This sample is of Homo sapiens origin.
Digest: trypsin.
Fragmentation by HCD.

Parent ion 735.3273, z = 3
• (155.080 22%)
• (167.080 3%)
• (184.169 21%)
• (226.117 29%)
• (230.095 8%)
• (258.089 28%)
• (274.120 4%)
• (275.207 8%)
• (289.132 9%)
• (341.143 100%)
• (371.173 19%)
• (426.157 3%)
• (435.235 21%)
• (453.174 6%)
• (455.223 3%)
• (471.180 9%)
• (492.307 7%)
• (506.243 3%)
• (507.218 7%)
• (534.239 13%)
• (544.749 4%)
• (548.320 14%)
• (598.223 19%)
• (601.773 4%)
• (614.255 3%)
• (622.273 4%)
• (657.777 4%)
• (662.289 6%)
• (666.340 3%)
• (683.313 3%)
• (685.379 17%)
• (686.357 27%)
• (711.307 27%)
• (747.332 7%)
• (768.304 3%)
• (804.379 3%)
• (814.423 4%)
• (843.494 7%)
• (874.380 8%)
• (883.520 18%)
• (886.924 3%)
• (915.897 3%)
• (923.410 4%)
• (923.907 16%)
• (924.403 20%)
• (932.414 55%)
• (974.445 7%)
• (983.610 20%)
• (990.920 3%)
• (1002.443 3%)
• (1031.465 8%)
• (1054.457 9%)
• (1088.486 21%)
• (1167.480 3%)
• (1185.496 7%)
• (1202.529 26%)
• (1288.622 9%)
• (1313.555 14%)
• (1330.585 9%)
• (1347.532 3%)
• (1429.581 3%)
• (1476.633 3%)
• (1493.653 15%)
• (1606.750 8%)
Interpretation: PGADPC[Carbamidomethyl]LYQNGGC[Carbamidomethyl]EHIC[Carbamidomethyl]KK, probability 99%
Modifications: carbamidomethylation on C6, carbamidomethylation on C13 and carbamidomethylation on C17; Calculated monoisotopic mass: 2202.9609 Da; Matched intensity: 76%; Protein match: Pro-epidermal growth factor (EGF, P01133); Protein positions: 740-758; Taxon: Homo sapiens; Residues whose order the peaks leave open: P1-G2, P5-C6
Fragment assignments: 275.21 -> y2; 435.24 -> y3; 548.32 -> y4; 685.38 -> y5; 814.42 -> y6; 974.45 -> y7; 1031.47 -> y8; 1088.49 -> y9; 544.75 -> y9(2+); 1202.53 -> y10; 601.77 -> y10(2+); 1330.59 -> y11; 1493.65 -> y12; 747.33 -> y12(2+); 1606.75 -> y13; 932.41 -> y15(2+); 155.08 -> b2; 226.12 -> b3; 341.14 -> b4; 598.22 -> b6; 711.31 -> b7; 874.38 -> b8; 1002.44 -> b9; 1185.50 -> y10-NH3; 1313.56 -> y11-NH3; 1476.63 -> y12-NH3; 923.41 -> y15-H2O(2+); 923.91 -> y15-NH3(2+); 683.31 -> a7; 230.10 -> internal PC[Carbamidomethyl]-CO; 258.09 -> internal PC[Carbamidomethyl]; 274.12 -> internal C[Carbamidomethyl]L; 289.13 -> internal C[Carbamidomethyl]K; 371.17 -> internal PC[Carbamidomethyl]L; 534.24 -> internal PC[Carbamidomethyl]LY; 662.29 -> internal PC[Carbamidomethyl]LYQ; 924.40 -> y15-NH3(2+) M+1